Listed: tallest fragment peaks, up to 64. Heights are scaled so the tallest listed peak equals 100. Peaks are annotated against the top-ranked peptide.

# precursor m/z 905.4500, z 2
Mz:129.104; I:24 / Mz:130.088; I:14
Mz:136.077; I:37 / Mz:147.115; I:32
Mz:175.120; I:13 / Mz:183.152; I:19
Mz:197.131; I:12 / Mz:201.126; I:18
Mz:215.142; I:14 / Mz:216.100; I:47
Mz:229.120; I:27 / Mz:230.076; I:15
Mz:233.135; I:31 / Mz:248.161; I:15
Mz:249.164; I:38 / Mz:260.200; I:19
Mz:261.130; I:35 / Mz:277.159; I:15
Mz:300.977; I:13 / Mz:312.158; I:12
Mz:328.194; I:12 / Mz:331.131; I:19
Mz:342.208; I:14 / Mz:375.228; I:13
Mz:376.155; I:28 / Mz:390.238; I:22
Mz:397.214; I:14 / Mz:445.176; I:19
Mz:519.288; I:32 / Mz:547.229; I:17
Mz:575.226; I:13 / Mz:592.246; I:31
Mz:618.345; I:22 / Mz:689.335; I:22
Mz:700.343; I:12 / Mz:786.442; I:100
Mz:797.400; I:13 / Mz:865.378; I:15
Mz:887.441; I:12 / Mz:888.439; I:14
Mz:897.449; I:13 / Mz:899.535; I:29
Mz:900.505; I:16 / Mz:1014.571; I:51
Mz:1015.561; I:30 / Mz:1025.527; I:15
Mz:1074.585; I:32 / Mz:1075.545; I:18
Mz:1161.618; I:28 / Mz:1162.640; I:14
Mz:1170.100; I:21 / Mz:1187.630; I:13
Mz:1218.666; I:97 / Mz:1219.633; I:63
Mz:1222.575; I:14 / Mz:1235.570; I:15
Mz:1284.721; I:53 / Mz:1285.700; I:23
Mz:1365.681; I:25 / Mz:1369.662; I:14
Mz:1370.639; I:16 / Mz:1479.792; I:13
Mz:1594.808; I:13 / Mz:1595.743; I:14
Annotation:
ion	m/z
y1 +K	147.115
y2 +T	248.161
y4 +AA	390.238
y5 +E	519.288
y6 +V	618.345
y8 +PA	786.442
y9 +L	899.535
y10 +D	1014.571
y11 +F	1161.618
y12 +G	1218.666
y13 +F	1365.681
y15 +DN	1594.808
b2 +SQ	216.100
b3 +D	331.131
b4 +N	445.176
b5 +F	592.246
y1-H2O	129.104
y1-NH3	130.088
internal-DLPA	397.214
Matches:
  SQDNFGFDLPAVEAATK - 0.99
Calculated monoisotopic mass: 1808.8581 Da
Precursor mass error: +15.1 ppm
Cleavages seen: 13 of 16
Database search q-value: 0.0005
Specificity: one end was not made by the enzyme
Order not shown by the fragments: S1-Q2, P10-A11

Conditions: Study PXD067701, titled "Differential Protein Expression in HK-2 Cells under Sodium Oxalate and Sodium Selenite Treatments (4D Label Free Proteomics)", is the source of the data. Species sampled: Homo sapiens. Recorded for this sample: strain: HK-2; material: cells; treatment: sodium oxalate. The digest was prepared with trypsin. Acquired on Q Exactive with HCD.